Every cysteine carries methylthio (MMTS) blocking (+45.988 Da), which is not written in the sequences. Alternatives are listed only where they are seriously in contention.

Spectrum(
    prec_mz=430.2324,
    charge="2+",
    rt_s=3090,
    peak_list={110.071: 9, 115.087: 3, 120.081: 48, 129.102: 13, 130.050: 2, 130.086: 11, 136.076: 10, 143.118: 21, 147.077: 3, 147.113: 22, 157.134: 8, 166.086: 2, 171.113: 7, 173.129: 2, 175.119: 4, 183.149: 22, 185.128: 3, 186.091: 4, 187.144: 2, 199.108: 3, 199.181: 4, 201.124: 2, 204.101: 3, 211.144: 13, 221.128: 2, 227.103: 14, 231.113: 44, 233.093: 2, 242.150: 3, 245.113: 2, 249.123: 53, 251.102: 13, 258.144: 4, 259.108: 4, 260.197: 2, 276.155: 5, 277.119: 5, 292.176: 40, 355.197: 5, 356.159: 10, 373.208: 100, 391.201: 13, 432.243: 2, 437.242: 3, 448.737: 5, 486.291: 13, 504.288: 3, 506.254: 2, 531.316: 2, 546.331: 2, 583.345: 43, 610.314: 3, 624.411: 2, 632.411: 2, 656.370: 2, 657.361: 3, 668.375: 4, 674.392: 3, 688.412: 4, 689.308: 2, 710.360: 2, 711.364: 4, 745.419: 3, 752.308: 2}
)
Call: EFPLPEK [confident]
PTMs: none
Formula: C41H62N8O12
Precursor error: +1.8 ppm
Observed mass: 858.450 Da
Order taken from the database: E1-F2
Matched peaks: 120.081 [imm. F] | 129.102 [y1-18] | 130.086 [y1-17] | 147.113 [y1] | 183.149 [internal PL-28] | 199.108 [internal PE-28] | 211.144 [internal PL] | 227.103 [internal PE] | 249.123 [a2] | 258.144 [y2-18] | 259.108 [b2-18] | 276.155 [y2] | 277.119 [b2] | 292.176 [y5^2] | 355.197 [y3-18] | 356.159 [b3-18] | 373.208 [y3] | 437.242 [internal PLPE] | 486.291 [y4] | 583.345 [y5]

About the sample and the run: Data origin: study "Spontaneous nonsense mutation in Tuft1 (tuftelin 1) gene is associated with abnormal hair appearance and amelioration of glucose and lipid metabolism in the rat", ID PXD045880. Organism of origin: Rattus norvegicus. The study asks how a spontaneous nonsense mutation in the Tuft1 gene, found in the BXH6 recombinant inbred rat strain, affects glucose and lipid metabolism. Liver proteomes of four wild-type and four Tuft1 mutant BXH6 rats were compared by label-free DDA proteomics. Sample conditions: strain: BXH6 recombinant inbred; material: liver; genotype: wild type. The peptides result from digestion with trypsin. Instrument used: Orbitrap Exploris 480. Fragmentation used: HCD.